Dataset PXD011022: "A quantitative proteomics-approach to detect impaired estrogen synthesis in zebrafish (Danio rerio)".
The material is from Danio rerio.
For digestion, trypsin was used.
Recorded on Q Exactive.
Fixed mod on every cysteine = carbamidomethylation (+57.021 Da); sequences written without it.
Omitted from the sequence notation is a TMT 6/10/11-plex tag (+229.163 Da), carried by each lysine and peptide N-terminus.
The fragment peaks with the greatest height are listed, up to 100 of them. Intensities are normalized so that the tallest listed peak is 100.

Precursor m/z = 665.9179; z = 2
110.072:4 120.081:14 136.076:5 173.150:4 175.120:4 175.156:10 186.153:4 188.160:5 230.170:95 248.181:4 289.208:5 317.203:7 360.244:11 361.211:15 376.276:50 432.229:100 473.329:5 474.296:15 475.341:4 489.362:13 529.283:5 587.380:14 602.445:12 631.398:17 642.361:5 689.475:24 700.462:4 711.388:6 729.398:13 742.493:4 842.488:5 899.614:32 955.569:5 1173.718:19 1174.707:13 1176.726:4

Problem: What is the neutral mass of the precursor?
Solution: Computed: 1329.821 Da. Method: (m/z − 1.00728) × 2.

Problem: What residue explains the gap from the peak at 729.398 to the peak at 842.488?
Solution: The gap equals 113.090 and corresponds to leucine or isoleucine (L/I), which has a residue mass of 113.084.

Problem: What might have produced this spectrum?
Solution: {"SDPISLLK": "firm, 99%"}

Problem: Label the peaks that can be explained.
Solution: 432.229 b2, 230.170 whole tag, 376.276 y1, 899.614 y6, 689.475 y4, 729.398 b5, 489.362 y2, 602.445 y3, 317.203 b1, 711.388 b5-H2O, 289.208 a1, 842.488 b6, 529.283 b3, 642.361 b4, 955.569 b7

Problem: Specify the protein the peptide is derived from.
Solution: Pyruvate dehydrogenase E1 subunit alpha 1a isoform X1 (pdha1a, A0AC58JI97), residues 528 to 535.

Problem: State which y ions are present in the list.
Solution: y1, y2, y3, y4 and y6.

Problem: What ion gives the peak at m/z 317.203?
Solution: m/z 317.203 represents b1, namely the first residue (S), charge 1+.

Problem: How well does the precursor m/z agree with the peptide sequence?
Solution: Referenced to the computed m/z of 665.9210, the error is -4.6 ppm.